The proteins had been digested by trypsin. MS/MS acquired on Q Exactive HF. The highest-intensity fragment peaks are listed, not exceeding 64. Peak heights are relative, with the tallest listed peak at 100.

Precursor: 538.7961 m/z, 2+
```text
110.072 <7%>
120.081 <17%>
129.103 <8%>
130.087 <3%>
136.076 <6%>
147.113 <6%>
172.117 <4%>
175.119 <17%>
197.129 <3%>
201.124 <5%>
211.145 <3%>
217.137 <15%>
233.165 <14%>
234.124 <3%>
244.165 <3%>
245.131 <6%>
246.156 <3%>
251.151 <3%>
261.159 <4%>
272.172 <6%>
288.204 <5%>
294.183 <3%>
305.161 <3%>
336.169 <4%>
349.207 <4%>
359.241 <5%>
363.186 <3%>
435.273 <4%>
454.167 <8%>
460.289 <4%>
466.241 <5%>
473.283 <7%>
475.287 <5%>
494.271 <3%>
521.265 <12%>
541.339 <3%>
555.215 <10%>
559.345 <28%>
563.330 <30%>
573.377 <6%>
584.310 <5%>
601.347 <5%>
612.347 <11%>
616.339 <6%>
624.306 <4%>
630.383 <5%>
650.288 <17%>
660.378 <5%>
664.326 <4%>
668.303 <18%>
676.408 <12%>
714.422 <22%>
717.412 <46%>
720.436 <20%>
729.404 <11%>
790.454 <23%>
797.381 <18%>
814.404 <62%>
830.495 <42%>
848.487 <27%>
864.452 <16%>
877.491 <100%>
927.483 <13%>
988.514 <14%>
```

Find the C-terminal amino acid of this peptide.
Arginine (R).

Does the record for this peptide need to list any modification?
No modification to report.

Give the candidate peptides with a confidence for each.
AQSNLGAFLR (0.99)

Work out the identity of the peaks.
120.081 (imm(F)), 175.119 (y1), 288.204 (y2), 435.273 (y3), 494.271 (y9-H2O++), 563.330 (y5), 624.306 (b7-H2O), 790.454 (y7), 877.491 (y8), 988.514 (y9-NH3)